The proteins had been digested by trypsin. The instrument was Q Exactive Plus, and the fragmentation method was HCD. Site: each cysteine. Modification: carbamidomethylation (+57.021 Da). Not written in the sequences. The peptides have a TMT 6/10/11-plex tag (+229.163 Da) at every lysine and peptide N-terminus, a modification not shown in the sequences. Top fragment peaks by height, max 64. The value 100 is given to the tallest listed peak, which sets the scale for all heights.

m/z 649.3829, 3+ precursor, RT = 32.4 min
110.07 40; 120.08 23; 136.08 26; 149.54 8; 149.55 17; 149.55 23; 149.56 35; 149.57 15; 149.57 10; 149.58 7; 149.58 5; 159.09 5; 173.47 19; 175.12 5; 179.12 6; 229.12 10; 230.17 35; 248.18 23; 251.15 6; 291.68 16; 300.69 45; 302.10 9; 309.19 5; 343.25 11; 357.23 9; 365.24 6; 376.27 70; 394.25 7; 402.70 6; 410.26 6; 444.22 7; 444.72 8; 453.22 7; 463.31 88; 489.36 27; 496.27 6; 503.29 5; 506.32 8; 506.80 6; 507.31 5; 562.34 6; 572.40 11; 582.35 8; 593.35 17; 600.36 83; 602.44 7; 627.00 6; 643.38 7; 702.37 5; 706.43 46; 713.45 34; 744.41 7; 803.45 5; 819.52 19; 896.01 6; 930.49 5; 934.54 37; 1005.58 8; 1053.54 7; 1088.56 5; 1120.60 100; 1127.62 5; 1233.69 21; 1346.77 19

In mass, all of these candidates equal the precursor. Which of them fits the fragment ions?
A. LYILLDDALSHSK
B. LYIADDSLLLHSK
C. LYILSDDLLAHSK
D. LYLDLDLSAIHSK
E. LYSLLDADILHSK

E, namely LYSLLDADILHSK. b and y ions with a match: 7 for A, 11 for B, 11 for C, 10 for D and 18 for E.

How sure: very strong, 99%
Fragment annotation: {"Imm-H": 110.07, "Imm-Y": 136.08, "internal-LD": 229.12, "whole tag": 230.17, "internal-LH": 251.15, "y(3)-H2O²⁺": 291.68, "y(3)²⁺": 300.69, "internal-DAD": 302.10, "b(1)": 343.25, "y(4)²⁺": 357.23, "y(1)": 376.27, "y(2)": 463.31, "b(2)": 506.32, "y(7)²⁺": 506.80, "y(3)-H2O": 582.35, "b(3)": 593.35, "y(3)": 600.36, "prec-H2O³⁺": 643.38, "b(4)": 706.43, "y(4)": 713.45, "b(5)": 819.52, "b(6)": 934.54, "b(7)": 1005.58, "b(8)": 1120.60, "y(8)": 1127.62, "b(9)": 1233.69, "b(10)": 1346.77}